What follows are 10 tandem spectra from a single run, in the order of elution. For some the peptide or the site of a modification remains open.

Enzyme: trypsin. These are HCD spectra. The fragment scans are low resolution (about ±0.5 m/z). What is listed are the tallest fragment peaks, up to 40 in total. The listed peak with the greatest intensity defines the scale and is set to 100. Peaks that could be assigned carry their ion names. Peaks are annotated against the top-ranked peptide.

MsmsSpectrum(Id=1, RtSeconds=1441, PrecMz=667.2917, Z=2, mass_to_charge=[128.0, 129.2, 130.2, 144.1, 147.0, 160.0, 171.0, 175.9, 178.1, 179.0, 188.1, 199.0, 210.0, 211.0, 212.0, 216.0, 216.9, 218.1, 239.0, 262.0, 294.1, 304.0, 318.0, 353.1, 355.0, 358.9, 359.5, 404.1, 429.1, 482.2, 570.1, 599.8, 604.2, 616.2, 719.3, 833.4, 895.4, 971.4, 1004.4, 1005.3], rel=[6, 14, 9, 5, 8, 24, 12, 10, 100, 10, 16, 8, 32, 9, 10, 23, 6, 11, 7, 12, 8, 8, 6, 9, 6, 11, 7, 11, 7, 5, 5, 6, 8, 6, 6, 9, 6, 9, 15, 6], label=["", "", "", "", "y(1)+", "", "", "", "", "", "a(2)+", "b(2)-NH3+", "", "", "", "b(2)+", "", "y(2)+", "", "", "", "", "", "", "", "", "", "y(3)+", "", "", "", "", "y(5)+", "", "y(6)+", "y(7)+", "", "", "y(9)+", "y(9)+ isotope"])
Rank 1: NTNGNNDEAWAK, 0.99
Modified residues: none; Precursor mass error: -0.5 ppm; Intensity explained: 25%

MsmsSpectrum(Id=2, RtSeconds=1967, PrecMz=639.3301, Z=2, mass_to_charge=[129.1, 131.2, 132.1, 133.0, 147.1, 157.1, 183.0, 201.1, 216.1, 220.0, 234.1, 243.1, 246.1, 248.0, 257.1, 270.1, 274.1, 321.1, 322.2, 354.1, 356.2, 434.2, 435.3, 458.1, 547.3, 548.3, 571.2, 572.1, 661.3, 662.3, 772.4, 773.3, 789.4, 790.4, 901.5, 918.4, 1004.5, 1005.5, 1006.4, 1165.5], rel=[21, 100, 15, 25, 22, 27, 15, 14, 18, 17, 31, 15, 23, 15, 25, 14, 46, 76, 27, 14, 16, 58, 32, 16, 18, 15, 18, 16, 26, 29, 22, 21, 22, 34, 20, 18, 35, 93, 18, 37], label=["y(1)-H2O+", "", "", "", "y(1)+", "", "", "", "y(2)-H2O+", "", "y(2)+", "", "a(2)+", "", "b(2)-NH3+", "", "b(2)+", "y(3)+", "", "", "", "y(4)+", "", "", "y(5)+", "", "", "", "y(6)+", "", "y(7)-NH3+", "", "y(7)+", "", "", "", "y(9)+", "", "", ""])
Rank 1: IC(cam)SQQNILSSK, 0.99
Modified residues: carbamidomethylation on C2; Precursor mass error: +0.9 ppm; Intensity explained: 39%

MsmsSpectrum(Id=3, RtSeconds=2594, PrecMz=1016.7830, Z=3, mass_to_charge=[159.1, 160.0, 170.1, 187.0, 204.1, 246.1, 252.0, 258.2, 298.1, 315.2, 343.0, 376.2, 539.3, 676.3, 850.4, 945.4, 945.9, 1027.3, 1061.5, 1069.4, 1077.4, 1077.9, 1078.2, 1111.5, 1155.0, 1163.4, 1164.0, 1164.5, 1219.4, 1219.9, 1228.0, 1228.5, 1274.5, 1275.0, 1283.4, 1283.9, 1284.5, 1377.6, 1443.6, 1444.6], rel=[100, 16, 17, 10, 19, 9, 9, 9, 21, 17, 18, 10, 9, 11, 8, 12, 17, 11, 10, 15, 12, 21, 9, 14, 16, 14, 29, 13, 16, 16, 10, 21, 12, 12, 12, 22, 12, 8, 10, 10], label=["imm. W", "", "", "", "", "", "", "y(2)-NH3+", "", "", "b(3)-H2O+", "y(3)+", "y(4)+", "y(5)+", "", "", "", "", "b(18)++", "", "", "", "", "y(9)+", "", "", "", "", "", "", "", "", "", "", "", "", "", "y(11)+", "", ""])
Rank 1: SSWQEGDTYAC(cam)VVM(cam)HEALHNHYTQK, 0.20 or SSWQEGD(cam)TYAC(cam)VVMHEALHNHYTQK, 0.05 or SSWQE(cam)GDTYAC(cam)VVMHEALHNHYTQK, 0.05
The doubt is over which residue is modified.

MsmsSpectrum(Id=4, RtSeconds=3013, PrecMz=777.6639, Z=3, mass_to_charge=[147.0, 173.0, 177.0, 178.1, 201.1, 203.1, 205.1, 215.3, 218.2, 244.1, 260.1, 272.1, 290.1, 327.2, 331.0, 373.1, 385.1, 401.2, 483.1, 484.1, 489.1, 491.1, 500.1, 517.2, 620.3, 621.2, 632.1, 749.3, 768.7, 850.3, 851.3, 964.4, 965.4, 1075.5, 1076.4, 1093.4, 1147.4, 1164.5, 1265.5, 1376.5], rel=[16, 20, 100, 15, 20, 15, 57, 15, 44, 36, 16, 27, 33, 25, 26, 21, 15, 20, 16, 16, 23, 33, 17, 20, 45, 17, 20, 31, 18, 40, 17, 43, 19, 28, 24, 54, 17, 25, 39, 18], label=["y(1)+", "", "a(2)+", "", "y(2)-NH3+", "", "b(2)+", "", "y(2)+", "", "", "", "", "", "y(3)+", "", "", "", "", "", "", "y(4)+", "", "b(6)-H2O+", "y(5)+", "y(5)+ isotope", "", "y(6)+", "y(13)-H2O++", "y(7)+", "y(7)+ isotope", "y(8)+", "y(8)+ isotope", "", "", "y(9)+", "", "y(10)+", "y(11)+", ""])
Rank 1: GFSDGAIEC(cam)ETAENTEEC(cam)IAK, 0.99
Modified residues: carbamidomethylation on C9 and carbamidomethylation on C18; Precursor mass error: +0.9 ppm; Intensity explained: 60%

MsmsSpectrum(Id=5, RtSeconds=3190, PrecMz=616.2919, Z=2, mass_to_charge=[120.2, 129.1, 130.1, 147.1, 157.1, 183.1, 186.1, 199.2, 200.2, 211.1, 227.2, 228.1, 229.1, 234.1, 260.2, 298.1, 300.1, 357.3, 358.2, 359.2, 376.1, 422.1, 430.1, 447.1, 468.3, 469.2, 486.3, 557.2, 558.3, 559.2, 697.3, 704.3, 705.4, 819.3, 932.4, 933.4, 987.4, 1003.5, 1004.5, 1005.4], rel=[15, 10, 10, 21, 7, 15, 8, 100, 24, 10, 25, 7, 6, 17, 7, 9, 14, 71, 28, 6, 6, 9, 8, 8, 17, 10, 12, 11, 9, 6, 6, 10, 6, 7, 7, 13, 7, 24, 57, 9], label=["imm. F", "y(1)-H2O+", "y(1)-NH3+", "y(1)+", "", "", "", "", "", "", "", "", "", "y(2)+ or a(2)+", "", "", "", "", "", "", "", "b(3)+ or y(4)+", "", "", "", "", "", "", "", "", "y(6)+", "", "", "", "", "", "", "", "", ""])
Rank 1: NFC(cam)LFQSTSK, 0.80

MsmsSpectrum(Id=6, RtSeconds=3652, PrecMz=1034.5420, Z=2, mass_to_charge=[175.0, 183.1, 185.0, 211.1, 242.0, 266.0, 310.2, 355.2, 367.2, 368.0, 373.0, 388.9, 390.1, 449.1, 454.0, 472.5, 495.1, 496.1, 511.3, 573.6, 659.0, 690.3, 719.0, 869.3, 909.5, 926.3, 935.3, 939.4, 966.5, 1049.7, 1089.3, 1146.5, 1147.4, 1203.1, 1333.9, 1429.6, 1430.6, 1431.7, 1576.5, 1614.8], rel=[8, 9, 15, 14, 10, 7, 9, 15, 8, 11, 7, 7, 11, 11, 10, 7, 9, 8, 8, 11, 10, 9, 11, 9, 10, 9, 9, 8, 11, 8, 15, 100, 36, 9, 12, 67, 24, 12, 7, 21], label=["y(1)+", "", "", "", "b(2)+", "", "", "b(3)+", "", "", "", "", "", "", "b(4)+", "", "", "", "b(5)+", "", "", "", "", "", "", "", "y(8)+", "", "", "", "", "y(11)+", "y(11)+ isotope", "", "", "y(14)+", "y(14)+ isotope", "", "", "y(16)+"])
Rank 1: (carb)-TPIVGQPSVPGGPVHLC(cam)PGR, 0.40

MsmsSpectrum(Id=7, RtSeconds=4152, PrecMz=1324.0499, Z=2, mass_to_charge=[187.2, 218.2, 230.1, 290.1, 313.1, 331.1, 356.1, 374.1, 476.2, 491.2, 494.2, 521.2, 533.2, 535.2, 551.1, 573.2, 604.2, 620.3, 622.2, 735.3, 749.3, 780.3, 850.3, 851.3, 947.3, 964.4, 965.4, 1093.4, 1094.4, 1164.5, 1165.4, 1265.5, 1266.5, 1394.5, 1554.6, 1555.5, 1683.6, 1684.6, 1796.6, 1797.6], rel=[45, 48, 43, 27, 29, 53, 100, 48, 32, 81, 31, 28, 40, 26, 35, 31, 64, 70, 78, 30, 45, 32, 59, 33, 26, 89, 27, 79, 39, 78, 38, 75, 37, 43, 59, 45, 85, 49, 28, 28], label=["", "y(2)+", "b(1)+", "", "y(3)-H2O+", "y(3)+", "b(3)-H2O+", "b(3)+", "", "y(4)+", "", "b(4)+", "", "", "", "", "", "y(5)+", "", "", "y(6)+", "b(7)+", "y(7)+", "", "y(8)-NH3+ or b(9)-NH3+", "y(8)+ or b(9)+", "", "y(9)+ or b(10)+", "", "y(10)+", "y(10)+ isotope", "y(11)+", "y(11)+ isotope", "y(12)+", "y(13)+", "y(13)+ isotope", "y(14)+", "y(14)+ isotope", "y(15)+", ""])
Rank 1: (carb)-WSGFSDGAIEC(cam)ETAENTEEC(cam)IAK, 0.90
Modified residues: carbamylation on the N-terminus, carbamidomethylation on C11 and carbamidomethylation on C20; Precursor mass error: +0.1 ppm; Intensity explained: 71%

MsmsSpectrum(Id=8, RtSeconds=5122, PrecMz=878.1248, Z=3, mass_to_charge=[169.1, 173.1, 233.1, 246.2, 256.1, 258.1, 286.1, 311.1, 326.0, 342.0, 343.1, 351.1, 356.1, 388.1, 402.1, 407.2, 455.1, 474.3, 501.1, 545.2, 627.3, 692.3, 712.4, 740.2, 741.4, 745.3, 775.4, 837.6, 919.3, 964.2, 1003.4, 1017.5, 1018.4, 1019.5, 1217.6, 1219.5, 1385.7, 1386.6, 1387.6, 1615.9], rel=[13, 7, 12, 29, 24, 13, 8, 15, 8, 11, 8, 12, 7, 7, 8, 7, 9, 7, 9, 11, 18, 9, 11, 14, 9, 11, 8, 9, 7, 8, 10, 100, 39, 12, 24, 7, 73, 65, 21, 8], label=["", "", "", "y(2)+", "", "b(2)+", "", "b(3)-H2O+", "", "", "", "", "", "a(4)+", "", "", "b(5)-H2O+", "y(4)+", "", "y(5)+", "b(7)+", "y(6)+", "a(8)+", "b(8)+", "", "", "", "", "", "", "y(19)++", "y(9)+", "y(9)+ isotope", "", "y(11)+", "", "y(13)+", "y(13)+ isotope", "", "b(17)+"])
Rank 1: (cam)-VTASGPGLSTYGVPASLPVEFAIDAR, 0.40

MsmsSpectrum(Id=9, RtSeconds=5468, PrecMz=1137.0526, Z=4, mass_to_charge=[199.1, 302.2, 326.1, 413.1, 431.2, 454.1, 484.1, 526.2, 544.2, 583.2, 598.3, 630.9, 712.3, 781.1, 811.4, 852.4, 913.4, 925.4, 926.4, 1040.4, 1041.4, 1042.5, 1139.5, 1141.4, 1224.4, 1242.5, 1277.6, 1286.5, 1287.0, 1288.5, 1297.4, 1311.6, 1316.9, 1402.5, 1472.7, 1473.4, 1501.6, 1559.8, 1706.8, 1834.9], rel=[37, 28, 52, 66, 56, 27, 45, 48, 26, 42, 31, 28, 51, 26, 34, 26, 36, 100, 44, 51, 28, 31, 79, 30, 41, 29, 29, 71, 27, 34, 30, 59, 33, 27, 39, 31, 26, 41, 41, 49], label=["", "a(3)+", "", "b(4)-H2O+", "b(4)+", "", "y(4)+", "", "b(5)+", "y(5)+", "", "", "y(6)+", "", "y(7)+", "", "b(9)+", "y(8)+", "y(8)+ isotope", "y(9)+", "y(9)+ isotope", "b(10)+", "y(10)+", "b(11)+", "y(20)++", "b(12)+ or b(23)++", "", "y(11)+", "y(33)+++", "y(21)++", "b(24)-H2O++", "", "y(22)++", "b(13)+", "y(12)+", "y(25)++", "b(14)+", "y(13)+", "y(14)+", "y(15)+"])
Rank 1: DTLTISGKPEVTC(cam)VVVDVGQD(cam)DPEVQFSWFVDNVEVHTAR, 0.20 or DTLTISGKPEVTC(cam)VVVDVGQDD(cam)PEVQFSWFVDNVEVHTAR, 0.20 or DTLTISGKPEVTC(cam)VVVDVGQDDPE(cam)VQFSWFVDNVEVHTAR, 0.20 or DTLTISGKPEVTC(cam)VVVD(cam)VGQDDPEVQFSWFVDNVEVHTAR, 0.10
The doubt is over which residue is modified.

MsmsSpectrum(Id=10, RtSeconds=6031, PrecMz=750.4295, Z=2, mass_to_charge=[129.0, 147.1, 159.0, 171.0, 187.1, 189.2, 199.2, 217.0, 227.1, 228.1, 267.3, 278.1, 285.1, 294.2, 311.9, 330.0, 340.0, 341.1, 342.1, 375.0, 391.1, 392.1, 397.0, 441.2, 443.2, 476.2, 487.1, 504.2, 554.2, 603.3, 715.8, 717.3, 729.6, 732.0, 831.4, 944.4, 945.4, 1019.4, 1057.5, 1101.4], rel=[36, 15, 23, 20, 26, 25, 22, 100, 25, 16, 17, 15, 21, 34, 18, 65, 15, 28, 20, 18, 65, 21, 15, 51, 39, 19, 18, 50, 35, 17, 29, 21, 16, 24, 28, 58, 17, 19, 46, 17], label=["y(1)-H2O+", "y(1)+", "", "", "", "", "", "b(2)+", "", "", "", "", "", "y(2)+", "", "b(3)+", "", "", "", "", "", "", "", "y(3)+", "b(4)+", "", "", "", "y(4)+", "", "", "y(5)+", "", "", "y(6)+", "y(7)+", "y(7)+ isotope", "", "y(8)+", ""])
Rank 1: TDLILLNYIFFK, 0.99
Modified residues: none; Precursor mass error: +0.6 ppm; Intensity explained: 47%